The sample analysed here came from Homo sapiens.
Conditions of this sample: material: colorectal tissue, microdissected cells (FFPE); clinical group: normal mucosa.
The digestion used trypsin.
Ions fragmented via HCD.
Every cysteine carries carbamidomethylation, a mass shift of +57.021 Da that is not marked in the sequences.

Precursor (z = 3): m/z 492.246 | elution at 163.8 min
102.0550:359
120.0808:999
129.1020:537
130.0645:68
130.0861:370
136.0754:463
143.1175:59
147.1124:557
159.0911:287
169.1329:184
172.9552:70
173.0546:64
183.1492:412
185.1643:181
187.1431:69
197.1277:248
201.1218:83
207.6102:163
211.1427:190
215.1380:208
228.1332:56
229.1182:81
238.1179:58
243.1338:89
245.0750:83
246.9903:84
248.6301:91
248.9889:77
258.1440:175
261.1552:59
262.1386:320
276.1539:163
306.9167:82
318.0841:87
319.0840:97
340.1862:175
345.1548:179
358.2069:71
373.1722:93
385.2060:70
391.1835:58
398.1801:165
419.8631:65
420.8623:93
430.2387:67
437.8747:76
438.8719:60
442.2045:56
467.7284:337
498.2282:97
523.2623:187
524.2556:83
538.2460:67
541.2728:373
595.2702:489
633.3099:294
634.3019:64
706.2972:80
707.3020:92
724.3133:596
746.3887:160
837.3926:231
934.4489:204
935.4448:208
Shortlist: {"WGTPVPLEGFEDK": "high, 99%"}
Chemical formula: C69H99N15O21 | Matched intensity: 68% | Cleavages seen: 10 of 12 | Protein's organism: Homo sapiens | Residues whose order the peaks leave open: W1-T3
Assignments:
m/z 147.1124: y1
m/z 262.1386: y2
m/z 391.1835: y3
m/z 538.2460: y4
m/z 595.2702: y5
m/z 724.3133: y6
m/z 837.3926: y7
m/z 934.4489: y8
m/z 467.7284: y8++
m/z 345.1548: b3
m/z 442.2045: b4
m/z 541.2728: b5
m/z 129.1020: y1-H2O
m/z 130.0861: y1-NH3
m/z 373.1722: y3-H2O
m/z 706.2972: y6-H2O
m/z 523.2623: b5-H2O
m/z 169.1329: int PV-CO
m/z 183.1492: int PL-CO
m/z 197.1277: int PV
m/z 211.1427: int PL
m/z 215.1380: int LE-CO
m/z 243.1338: int LE
m/z 245.0750: int ED
m/z 340.1862: int PLE
m/z 102.0550: Imm-E
m/z 120.0808: Imm-F
m/z 159.0911: Imm-W
m/z 935.4448: y8 iso1